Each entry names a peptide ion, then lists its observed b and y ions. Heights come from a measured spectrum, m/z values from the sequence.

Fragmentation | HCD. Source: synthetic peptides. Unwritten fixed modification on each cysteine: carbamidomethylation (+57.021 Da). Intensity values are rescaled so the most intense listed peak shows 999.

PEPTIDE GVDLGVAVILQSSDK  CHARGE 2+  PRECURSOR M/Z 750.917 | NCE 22
147.113	16	y1
157.097	48	b2
262.140	33	y2
272.124	272	b3
349.172	63	y3
385.208	186	b4
436.204	197	y4
442.230	206	b5
530.306	4	y10(2+)
541.298	388	b6
564.262	234	y5
612.335	276	b7
615.359	54	y12(2+)
672.872	57	y13(2+)
677.346	324	y6
711.404	255	b8
790.430	452	y7
824.488	172	b9
889.499	468	y8
937.572	133	b10
960.536	999	y9
1059.604	221	y10
1065.630	67	b11
1116.626	595	y11
1152.662	35	b12
1229.710	65	y12
1239.694	6	b13
1344.737	74	y13
1354.721	6	b14

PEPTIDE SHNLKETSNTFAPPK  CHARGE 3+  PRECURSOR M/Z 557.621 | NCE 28
147.113	62	y1
225.098	725	b2
244.166	303	y2
290.664	18	b5(2+)
330.689	11	y6(2+)
339.141	143	b3
341.218	999	y3
355.185	72	b6(2+)
405.709	76	b7(2+)
412.255	238	y4
449.225	57	b8(2+)
452.225	165	b4
481.751	16	y9(2+)
506.246	62	b9(2+)
546.272	198	y10(2+)
556.770	153	b10(2+)
559.324	225	y5
580.320	42	b5
610.320	114	y11(2+)
630.304	111	b11(2+)
660.372	208	y6
665.823	344	b12(2+)
666.862	120	y12(2+)
709.363	41	b6
714.349	50	b13(2+)
723.883	532	y13(2+)
762.876	9	b14(2+)
774.414	142	y7
792.412	20	y14(2+)
810.410	32	b7
861.446	146	y8
897.442	27	b8
962.494	96	y9
1011.485	20	b9
1091.537	90	y10
1112.533	15	b10
1219.632	22	y11
1330.639	36	b12

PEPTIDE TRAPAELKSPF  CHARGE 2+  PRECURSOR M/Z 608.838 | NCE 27
166.086	56	y1
258.156	11	b2
263.139	999	y2
313.666	5	b6(2+)
329.193	16	b3
350.171	331	y3
434.256	37	b8(2+)
477.772	261	b9(2+)
478.266	117	y4
497.283	13	b5
526.298	111	b10(2+)
591.350	25	y5
626.326	149	b6
739.410	176	b7
867.505	596	b8
888.483	9	y8
954.537	593	b9
959.520	6	y9

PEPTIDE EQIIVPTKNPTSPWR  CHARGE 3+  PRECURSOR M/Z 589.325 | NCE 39
175.119	183	y1
229.629	23	y3(2+)
258.108	371	b2
273.145	8	y4(2+)
361.198	39	y2
371.193	103	b3
372.195	75	y6(2+)
458.251	163	y3
484.277	18	b4
493.264	72	y8(2+)
543.788	29	y9(2+)
545.283	170	y4
592.315	129	y10(2+)
641.849	20	y11(2+)
646.331	118	y5
743.383	999	y6
857.426	430	y7
985.521	110	y8
1086.569	102	y9
1183.622	224	y10
1282.690	14	y11

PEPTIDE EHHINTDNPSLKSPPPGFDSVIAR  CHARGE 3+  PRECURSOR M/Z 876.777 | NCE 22
175.119	29	y1
267.109	374	b2
404.168	157	b3
517.252	94	b4
529.785	49	y10(2+)
545.341	66	y5
573.252	55	b10(2+)
578.311	999	y11(2+)
621.828	108	y12(2+)
629.794	29	b11(2+)
631.295	35	b5
685.875	86	y13(2+)
693.842	120	b12(2+)
732.342	28	b6
737.358	592	b13(2+)
742.417	22	y14(2+)
785.884	132	b14(2+)
847.369	96	b7
891.481	160	y17(2+)
999.518	44	y19(2+)
1056.540	213	y20(2+)
1058.563	196	y10
1113.082	115	y21(2+)
1155.616	471	y11
1181.611	293	y22(2+)
1242.648	217	y12
1258.581	75	b11
1370.743	42	y13
1386.676	55	b12
1473.708	90	b13

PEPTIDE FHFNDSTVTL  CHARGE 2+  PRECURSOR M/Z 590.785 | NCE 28
132.102	317	y1
233.150	999	y2
285.135	394	b2
331.140	32	b5(2+)
432.203	192	b3
525.238	42	b9(2+)
546.246	50	b4
661.273	265	b5
748.305	118	b6
849.353	270	b7
948.421	301	b8
1049.469	47	b9

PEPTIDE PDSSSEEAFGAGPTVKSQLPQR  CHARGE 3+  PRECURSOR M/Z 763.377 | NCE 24
175.119	64	y1
213.087	854	b2
300.119	393	b3
303.178	17	y2
387.151	194	b4
400.230	241	y3
428.754	91	y7(2+)
474.183	138	b5
478.288	45	y8(2+)
513.314	76	y4
577.338	221	y10(2+)
603.226	147	b6
605.849	335	y11(2+)
641.367	177	y12(2+)
641.373	177	y5
669.878	568	y13(2+)
728.405	348	y6
732.268	193	b7
743.412	593	y14(2+)
778.931	718	y15(2+)
803.305	178	b8
843.452	551	y16(2+)
856.500	207	y7
907.973	400	y17(2+)
944.950	37	b19(2+)
950.374	108	b9
951.489	504	y18(2+)
955.568	36	y8
995.005	360	y19(2+)
1007.395	40	b10
1038.521	999	y20(2+)
1056.616	30	y9
1078.432	81	b11
1096.035	492	y21(2+)
1135.454	43	b12
1153.669	60	y10
1210.690	55	y11
1338.749	43	y13

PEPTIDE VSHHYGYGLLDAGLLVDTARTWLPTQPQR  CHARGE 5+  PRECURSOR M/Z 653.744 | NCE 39
175.119	515	y1
187.108	68	b2
200.619	66	y3(2+)
303.178	66	y2
324.167	94	b3
363.698	219	y6(2+)
400.230	817	y3
422.690	41	b7(2+)
451.201	374	b8(2+)
461.226	217	b4
507.743	513	b9(2+)
528.289	223	y4
564.285	211	b10(2+)
604.309	39	b17(3+)
621.799	850	b11(2+)
624.289	165	b5
629.337	271	y5
657.317	292	b12(2+)
677.373	101	y11(2+)
681.310	89	b6
685.828	753	b13(2+)
726.389	999	y6
727.897	525	y12(2+)
742.370	106	b14(2+)
785.410	756	y13(2+)
834.944	721	y14(2+)
839.473	95	y7
844.374	170	b7
891.487	277	y15(2+)
901.395	350	b8
1014.479	312	b9
1025.553	88	y8
1126.600	96	y9
1127.563	123	b10
1242.590	40	b11
1370.649	109	b13

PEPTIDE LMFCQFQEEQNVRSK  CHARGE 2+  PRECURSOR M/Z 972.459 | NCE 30
234.145	51	y2
245.132	556	b2
390.246	495	y3
392.200	212	b3
489.314	164	y4
552.231	69	b4
603.357	230	y5
680.289	82	b5
696.847	76	y11(2+)
731.416	369	y6
776.862	636	y12(2+)
850.396	999	y13(2+)
860.458	430	y7
915.917	240	y14(2+)
989.501	617	y8
1117.560	742	y9
1264.628	724	y10
1392.687	384	y11
1552.717	268	y12
1699.786	154	y13